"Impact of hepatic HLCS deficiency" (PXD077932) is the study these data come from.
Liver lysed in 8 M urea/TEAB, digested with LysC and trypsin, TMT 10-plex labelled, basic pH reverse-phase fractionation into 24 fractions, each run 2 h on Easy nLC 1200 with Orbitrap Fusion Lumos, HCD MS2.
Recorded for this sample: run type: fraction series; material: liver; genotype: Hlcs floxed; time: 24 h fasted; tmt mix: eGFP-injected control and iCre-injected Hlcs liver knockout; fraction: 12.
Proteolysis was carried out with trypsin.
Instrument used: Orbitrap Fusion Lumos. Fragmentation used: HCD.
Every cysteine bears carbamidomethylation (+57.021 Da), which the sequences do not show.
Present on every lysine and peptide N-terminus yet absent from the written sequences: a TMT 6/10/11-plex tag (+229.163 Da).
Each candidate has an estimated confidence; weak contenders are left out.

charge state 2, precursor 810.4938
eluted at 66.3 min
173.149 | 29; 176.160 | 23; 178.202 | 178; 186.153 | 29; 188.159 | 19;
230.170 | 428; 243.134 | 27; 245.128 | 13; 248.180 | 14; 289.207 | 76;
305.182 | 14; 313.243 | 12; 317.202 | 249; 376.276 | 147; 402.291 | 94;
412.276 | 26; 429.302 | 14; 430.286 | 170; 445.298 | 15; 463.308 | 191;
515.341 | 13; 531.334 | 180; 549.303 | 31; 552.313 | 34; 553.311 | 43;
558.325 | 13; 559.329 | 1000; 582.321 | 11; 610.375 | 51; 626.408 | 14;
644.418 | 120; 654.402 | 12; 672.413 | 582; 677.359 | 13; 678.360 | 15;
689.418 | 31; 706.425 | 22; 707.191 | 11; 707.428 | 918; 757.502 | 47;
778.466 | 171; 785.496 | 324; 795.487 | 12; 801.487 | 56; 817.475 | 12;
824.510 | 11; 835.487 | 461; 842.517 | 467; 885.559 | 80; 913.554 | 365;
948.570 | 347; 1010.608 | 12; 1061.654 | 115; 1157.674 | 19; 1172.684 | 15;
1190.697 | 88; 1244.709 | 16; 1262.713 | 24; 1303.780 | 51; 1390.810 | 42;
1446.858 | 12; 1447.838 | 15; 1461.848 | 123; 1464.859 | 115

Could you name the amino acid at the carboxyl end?
That is lysine (K).

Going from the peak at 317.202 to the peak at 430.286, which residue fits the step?
They sit 113.084 apart, and that matches leucine or isoleucine (L/I) (residue mass 113.084).

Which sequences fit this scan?
SLEIIGAPFSK
ID confidence: high, 99%

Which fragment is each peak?
559.329,b3
707.428,y4
672.413,b4
842.517,b6
835.487,y6
230.170,cleaved tag
913.554,b7
948.570,y7
785.496,b5
317.202,b1
463.308,y2
531.334,y8^2
778.466,y5
430.286,b2
376.276,y1
644.418,a4
1061.654,y8
402.291,a2
1190.697,y9
885.559,a7
289.207,a1
801.487,parent-H2O^2
610.375,y3
1303.780,y10
757.502,a5
689.418,y4-H2O
243.134,internal LE
412.276,b2-H2O
1157.674,b9
1244.709,b10
1172.684,y9-H2O
445.298,y2-H2O
245.128,internal PF
1010.608,b8
817.475,y6-H2O
654.402,b4-H2O
824.510,b6-H2O

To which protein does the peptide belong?
Arginase-1 (Arg1, Q61176), residues 7 to 17; number of other genes with the same peptide: 1.

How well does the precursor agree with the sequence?
With a calculated m/z of 810.4923, the error comes to +1.9 ppm.

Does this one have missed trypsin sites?
There are none.